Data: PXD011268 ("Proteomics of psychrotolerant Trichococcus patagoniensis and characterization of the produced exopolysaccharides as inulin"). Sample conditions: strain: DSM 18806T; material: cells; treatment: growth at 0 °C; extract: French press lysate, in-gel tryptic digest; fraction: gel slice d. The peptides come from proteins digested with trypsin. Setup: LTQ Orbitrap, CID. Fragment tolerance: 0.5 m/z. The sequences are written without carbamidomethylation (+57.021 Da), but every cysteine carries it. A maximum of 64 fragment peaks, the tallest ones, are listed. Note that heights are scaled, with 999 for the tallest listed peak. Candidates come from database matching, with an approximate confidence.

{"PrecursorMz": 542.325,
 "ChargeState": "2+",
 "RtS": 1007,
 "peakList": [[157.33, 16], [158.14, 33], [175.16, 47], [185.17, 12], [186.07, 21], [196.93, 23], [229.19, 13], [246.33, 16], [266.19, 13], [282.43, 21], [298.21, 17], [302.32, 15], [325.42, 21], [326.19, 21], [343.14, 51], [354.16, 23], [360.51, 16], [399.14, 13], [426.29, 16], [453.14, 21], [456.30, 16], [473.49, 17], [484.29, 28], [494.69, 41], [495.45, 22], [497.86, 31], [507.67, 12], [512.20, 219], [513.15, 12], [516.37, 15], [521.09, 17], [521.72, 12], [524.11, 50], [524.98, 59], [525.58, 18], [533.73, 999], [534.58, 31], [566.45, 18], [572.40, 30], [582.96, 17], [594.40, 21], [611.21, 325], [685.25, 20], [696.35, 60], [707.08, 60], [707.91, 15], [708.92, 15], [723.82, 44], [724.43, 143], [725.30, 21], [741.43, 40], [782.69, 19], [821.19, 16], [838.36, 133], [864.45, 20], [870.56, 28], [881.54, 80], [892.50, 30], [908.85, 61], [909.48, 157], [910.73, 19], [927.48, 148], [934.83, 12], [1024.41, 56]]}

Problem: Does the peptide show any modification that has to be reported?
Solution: No.

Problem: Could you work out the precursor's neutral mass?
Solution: It comes to 1082.635 Da, via (m/z − 1.00728) × 2.

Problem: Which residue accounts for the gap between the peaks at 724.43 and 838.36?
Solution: The gap is 113.93, which matches asparagine (N), residue mass 114.04.

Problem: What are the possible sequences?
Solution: RGANIVLNAR
ID confidence: 0.99

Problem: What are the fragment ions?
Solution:
| m/z | ion |
|---|---|
| 158.14 | y1-NH3 |
| 175.16 | y1 |
| 186.07 | a2 |
| 196.93 | b2-NH3 |
| 484.29 | a5 |
| 512.20 | b5 |
| 513.15 | b5 M+1 |
| 533.73 | precursor-H2O++ |
| 572.40 | y5 |
| 594.40 | b6-NH3 |
| 611.21 | b6 |
| 685.25 | y6 |
| 696.35 | a7 |
| 724.43 | b7 |
| 725.30 | b7 M+1 |
| 838.36 | b8 |
| 870.56 | y8 |
| 881.54 | a9 |
| 892.50 | b9-NH3 |
| 909.48 | b9 |
| 927.48 | y9 |

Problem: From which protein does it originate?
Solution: 3-oxoacyl-[acyl-carrier-protein] reductase (C8U37_10975, A0A2T5IKF3), residues 28 to 37.

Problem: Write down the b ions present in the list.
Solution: b5, b6, b7, b8 and b9.

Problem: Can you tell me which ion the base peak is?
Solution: m/z 533.73: precursor-H2O++, the whole peptide after loss of water.

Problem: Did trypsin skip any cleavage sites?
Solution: The missed-cleavage count is 1, with no cut after R1.